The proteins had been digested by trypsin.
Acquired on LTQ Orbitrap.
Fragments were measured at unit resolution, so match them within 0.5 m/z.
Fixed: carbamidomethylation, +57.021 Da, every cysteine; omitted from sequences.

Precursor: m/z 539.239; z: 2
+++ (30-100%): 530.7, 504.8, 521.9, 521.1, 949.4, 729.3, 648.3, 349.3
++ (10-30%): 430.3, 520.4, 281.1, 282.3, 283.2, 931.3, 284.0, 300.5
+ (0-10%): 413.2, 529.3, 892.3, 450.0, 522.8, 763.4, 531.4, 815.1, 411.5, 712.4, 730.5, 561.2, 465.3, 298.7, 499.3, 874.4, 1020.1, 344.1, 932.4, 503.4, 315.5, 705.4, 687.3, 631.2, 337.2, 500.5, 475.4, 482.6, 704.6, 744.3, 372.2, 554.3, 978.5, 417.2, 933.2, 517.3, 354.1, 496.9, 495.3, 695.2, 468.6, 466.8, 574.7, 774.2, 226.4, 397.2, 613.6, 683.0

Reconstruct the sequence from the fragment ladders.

The precursor ion (m/z 539.239, charge 2+) has a neutral mass of 1076.463 Da.

y series (read from the C-terminus; start 19.018, water plus a proton):
y(n) 349.3: +330.3 = an unassigned stretch
y(n) 561.2: +211.9 = tentatively D + P, or L/I + V, order unknown
y(n) 648.3: +87.1 = S
y(n) 763.4: +115.1 = D
y(n) 892.3: +128.9 = E
y(n) 949.4: +57.1 = G
Step from the last y ion to MH+: 128.1 = K/Q

The b-ion series, read from the N-terminus, with a start of 1.007 (one proton):
b(n) 430.3: +429.3 = an unassigned stretch
b(n) 729.3: +299.0 = tentatively L/I + W, order unknown
b(n) 931.3: +202.0 = tentatively A + M, or D + S, or T + T, order unknown
Going from the last b ion to the whole peptide (MH+ minus water): 128.2 = K/Q

Combined: (K/Q)GEDS[211.9][202.0](K/Q). These steps give only the mass of each gap.

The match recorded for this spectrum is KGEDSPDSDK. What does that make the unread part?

211.9 = PD (calculated 212.080)
202.0 = SD (calculated 202.059)
Peptide mass: 1076.462 Da (calculated).

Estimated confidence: 99%
Ion assignments:
precursor-H2O++ 530.7
y9 949.4
b7 729.3
y6 648.3
y3 349.3
b4 430.3
y5++ 281.1
b9 931.3
b4-NH3 413.2
y8 892.3
y7 763.4
b7-NH3 712.4
b7 isotope 730.5
y5 561.2
b5-H2O 499.3
y8-H2O 874.4
y6-NH3 631.2